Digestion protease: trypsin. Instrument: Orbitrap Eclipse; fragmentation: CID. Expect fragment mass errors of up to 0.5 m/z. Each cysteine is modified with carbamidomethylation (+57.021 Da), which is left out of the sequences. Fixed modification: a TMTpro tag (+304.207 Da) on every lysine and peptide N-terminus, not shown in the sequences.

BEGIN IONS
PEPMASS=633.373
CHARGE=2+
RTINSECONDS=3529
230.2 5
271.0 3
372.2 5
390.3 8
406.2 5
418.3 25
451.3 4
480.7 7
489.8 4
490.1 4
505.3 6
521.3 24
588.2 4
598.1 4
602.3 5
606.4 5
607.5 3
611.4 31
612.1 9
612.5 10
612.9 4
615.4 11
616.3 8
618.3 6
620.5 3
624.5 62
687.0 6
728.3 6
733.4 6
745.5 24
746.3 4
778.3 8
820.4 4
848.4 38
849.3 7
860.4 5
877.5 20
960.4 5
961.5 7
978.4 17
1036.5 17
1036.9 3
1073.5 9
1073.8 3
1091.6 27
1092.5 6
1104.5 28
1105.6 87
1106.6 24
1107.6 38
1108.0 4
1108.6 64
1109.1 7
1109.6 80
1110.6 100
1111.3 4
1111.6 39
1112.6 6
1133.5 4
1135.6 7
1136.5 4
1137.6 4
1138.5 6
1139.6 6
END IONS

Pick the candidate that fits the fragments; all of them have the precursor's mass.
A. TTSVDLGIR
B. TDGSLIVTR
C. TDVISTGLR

Option C. The matched b and y ions number 4 for A, 6 for B and 9 for C.

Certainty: strong
Peak assignments: 406.2 b1, 521.3 b2, 602.3 b3-H2O, 620.5 b3, 624.5 precursor-H2O++, 733.4 b4, 745.5 y7, 746.3 y7 13C, 820.4 b5, 860.4 y8, 960.4 b7-H2O, 978.4 b7, 1073.5 b8-H2O, 1091.6 b8, 1092.5 b8 13C